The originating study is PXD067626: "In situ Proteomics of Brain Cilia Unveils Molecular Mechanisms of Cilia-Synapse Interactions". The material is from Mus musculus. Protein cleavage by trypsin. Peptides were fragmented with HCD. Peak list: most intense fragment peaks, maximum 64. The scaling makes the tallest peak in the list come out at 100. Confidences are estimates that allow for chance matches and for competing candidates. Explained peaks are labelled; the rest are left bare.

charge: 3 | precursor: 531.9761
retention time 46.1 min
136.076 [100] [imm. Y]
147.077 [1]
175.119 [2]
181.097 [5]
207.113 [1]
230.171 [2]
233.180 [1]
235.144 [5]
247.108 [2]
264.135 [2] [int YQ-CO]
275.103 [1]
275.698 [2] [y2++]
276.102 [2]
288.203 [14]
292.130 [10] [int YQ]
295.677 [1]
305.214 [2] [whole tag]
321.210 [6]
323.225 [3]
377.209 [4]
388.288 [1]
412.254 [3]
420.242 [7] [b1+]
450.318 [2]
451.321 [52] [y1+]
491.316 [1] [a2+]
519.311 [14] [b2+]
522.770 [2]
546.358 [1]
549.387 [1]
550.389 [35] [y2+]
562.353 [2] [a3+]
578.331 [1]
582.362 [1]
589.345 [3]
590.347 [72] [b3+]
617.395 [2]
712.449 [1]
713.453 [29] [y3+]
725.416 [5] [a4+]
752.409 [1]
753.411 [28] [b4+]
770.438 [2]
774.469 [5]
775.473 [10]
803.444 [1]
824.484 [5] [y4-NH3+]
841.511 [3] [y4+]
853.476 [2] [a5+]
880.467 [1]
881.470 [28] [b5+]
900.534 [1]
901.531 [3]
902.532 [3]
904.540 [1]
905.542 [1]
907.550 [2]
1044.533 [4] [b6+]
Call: [TMTpro]-DVAYQYVK[TMTpro], 99%
Theoretical neutral mass: 1592.9059 Da
Mass error: +0.3 ppm
Intensity explained: 80%
Backbone bonds with an ion: 7 of 7
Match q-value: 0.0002
Taxon: Mus musculus